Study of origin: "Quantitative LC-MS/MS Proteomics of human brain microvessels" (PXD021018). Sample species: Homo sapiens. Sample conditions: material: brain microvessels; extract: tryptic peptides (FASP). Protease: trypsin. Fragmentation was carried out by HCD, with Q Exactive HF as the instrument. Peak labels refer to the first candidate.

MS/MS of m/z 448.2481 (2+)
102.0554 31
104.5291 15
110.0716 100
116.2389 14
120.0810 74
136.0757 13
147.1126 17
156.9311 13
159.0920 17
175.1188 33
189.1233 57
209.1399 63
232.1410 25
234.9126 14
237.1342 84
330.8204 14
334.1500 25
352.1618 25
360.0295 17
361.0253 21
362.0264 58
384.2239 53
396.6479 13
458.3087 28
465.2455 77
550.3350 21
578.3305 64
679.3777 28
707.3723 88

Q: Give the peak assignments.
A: Imm-H at 110.0716 | b_6 at 707.3723 | b_2 at 237.1342 | b_4 at 465.2455 | b_5 at 578.3305 | a_2 at 209.1399 | y_2 at 189.1233 | Imm-E at 102.0554 | a_6 at 679.3777 | b_3-H2O at 334.1500 | b_3 at 352.1618 | a_5 at 550.3350

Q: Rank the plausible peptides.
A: HVDLLEVA - confident

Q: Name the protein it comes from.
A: Outer mitochondrial transmembrane helix translocase (ATAD1, Q8NBU5), residues 281 to 288.

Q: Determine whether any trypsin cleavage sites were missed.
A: Missed cleavages: none.

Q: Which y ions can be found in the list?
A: y2.